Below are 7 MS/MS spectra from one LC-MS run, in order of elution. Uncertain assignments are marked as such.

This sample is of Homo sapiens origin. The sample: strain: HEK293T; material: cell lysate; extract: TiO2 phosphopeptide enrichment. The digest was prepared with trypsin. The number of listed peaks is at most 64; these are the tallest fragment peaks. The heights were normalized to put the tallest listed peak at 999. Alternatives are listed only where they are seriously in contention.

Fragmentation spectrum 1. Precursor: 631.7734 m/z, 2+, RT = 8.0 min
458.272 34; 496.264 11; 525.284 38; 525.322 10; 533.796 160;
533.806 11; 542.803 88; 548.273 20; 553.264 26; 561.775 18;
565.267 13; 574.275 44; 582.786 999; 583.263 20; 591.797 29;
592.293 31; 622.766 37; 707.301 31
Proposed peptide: S[+79.9663]RSRAS[+79.9663]PVSR
Match confidence: 0.40
Lower-ranked matches: SRS[+79.9663]RAS[+79.9663]PVSR (confidence 0.10); S[+79.9663]RS[+79.9663]RASPVSR (confidence 0.05)
Neutral mass: 1261.532 Da
Peaks accounted for, taking the likeliest candidate: y4 = 458.272, y9++ = 548.273, precursor-H3PO4++ = 582.786, precursor-H2O++ = 622.766, b6-H3PO4 = 707.301

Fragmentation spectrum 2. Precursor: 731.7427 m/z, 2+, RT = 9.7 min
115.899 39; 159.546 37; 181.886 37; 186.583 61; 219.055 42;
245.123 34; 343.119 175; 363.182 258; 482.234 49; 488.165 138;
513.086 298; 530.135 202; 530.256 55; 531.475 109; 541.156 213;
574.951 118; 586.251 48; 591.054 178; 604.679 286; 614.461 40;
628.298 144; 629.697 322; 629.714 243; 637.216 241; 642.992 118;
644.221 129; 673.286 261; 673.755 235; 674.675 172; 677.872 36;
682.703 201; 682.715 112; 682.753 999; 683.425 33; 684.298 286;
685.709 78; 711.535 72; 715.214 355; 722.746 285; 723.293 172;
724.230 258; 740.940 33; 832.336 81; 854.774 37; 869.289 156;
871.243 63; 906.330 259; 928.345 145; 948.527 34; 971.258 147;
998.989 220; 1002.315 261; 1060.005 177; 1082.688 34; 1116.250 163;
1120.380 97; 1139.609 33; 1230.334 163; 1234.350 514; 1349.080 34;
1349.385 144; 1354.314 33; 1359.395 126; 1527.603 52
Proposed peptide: LDDDSDDDEES[+79.9663]K
Match confidence: 0.45
Lower-ranked matches: LDDDS[+79.9663]DDDEESK (confidence 0.45)
Protein's organism: Homo sapiens; Neutral mass: 1461.471 Da
Peaks accounted for, taking the likeliest candidate: precursor-H3PO4++ = 682.753, precursor-H2O++ = 722.746, y8-H3PO4 = 906.330, b9-H2O = 1002.315, y10 = 1234.350, y11 = 1349.385

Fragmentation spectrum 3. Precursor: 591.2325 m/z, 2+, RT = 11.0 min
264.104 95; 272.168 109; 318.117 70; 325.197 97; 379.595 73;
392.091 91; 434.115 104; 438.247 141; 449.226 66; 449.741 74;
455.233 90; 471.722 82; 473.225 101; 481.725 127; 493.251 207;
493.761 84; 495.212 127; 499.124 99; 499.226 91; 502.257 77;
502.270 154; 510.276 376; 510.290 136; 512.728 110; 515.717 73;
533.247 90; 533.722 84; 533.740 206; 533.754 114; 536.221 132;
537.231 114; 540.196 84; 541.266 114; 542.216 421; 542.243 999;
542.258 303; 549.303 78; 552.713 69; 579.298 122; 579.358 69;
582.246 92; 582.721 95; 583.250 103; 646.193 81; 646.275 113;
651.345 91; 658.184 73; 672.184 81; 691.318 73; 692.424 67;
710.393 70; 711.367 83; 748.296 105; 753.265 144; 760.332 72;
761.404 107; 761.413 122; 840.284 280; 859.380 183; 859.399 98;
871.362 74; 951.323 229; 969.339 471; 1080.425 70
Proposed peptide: S[+79.9663]HS[+79.9663]LSPTHR
Match confidence: 0.40
Lower-ranked matches: S[+79.9663]HSLS[+79.9663]PTHR (confidence 0.30); SHS[+79.9663]LS[+79.9663]PTHR (confidence 0.15)
Protein's organism: Homo sapiens; Neutral mass: 1180.450 Da
Peaks accounted for, taking the likeliest candidate: y4-NH3 = 493.251, y8-NH3++ = 499.226, y4 = 510.276, precursor-H3PO4++ = 542.243, y5-H2O = 579.298, precursor-NH3++ = 582.721, b5 = 672.184, y6 = 710.393, y7-H2O = 859.380

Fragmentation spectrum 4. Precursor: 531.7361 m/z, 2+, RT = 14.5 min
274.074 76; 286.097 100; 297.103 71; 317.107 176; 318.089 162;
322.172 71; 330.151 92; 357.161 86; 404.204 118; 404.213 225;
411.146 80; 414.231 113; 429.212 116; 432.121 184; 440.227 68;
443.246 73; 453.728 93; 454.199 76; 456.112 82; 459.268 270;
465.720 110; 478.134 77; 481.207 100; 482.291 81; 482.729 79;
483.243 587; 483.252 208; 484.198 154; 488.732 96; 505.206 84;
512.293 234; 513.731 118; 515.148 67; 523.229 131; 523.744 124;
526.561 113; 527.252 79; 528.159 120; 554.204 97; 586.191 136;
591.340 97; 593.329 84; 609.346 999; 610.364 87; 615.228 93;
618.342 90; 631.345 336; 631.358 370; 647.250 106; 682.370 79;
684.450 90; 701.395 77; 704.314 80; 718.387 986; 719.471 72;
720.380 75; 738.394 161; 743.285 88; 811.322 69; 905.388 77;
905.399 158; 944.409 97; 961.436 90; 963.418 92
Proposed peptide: TY[+79.9663]STAGNLR
Match confidence: 0.80
Lower-ranked matches: T[+79.9663]YSTAGNLR (confidence 0.20)
Protein's organism: Homo sapiens; Neutral mass: 1061.458 Da
Peaks accounted for, taking the likeliest candidate: b3 = 432.121, y4 = 459.268, y8++ = 481.207, b4-H2O = 515.148, precursor-NH3++ = 523.229, b5-H2O = 586.191, y6 = 631.358, y7 = 718.387

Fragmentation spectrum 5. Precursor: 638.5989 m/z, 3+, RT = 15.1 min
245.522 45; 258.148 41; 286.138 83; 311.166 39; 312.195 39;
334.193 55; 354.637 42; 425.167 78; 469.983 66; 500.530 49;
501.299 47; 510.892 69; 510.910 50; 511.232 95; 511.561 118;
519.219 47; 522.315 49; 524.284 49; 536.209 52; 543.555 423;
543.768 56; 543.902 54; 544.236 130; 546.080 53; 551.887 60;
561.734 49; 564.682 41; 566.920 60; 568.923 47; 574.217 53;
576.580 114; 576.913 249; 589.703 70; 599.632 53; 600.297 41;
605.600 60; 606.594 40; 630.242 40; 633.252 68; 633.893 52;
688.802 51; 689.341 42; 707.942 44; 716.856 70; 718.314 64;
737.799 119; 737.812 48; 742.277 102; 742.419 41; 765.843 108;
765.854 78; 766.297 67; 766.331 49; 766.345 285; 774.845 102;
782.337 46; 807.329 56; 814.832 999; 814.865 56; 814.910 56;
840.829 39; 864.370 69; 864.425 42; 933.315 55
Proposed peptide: GEVPGGSAHY[+79.9663]GGPS[+79.9663]PEKK
Match confidence: 0.85
Protein's organism: Homo sapiens; Neutral mass: 1912.775 Da
Peaks accounted for: a3 = 258.148, b3 = 286.138, y6-H3PO4++ = 334.193, y4 = 501.299, y15+++ = 543.555, y16+++ = 576.580, y10++ = 630.242, y13-H3PO4++ = 688.802, y13++ = 737.799, y15-H3PO4++ = 765.843, y14++ = 766.297, y15++ = 814.832, y16++ = 864.370

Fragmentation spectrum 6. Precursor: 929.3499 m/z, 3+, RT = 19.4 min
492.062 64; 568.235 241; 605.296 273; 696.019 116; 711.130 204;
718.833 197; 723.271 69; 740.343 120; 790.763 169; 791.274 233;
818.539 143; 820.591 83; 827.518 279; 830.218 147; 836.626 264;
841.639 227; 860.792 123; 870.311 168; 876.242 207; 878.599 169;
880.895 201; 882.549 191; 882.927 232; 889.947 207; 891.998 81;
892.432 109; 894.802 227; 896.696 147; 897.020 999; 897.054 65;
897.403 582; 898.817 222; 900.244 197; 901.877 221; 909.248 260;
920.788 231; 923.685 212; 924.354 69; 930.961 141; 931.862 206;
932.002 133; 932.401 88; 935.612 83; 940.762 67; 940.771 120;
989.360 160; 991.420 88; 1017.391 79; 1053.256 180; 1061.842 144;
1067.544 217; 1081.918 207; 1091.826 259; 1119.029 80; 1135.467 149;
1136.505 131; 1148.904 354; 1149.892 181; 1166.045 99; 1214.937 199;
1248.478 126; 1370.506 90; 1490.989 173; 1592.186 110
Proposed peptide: SSDVHS[+79.9663]SGSSDAHMDASGPSDSDMPSR
Match confidence: 0.25
Lower-ranked matches: SSDVHSS[+79.9663]GSSDAHMDASGPSDSDMPSR (confidence 0.15); S[+79.9663]SDVHSSGSSDAHMDASGPSDSDMPSR (confidence 0.10); SSDVHSSGS[+79.9663]SDAHMDASGPSDSDMPSR (confidence 0.05)
Neutral mass: 2785.028 Da
Peaks accounted for, taking the likeliest candidate: y11++ = 568.235, b15++ = 790.763, b17-H2O++ = 860.792, precursor-H3PO4+++ = 896.696, precursor-NH3+++ = 923.685, y18++ = 931.862, y9 = 991.420, y22-H3PO4++ = 1081.918, y11 = 1135.467, b23++ = 1148.904

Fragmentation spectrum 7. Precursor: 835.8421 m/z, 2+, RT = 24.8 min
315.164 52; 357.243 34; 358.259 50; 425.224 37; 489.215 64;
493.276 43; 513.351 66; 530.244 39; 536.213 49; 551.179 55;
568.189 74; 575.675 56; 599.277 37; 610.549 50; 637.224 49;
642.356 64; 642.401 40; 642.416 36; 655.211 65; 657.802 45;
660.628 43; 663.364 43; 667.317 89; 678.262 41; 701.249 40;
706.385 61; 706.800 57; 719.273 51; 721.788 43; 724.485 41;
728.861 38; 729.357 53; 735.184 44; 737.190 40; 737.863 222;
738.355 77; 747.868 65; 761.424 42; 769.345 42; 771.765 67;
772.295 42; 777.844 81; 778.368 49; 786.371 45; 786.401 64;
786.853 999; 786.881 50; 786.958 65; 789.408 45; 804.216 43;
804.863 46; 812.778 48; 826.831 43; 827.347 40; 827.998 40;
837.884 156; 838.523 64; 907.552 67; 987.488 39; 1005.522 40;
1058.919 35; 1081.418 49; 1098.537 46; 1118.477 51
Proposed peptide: [-17.0265]-QEES[+79.9663]ES[+79.9663]PVERPLK
Match confidence: 0.90
Protein's organism: Homo sapiens; Neutral mass: 1669.670 Da
Peaks accounted for: y4 = 513.351, b5-H3PO4 = 568.189, y5 = 642.401, y11-H2O++ = 706.800, b6-H3PO4 = 735.184, precursor-H3PO4++ = 786.853, precursor-H2O++ = 826.831, precursor-NH3++ = 827.347, y7 = 838.523, y8-H3PO4 = 907.552, y8 = 1005.522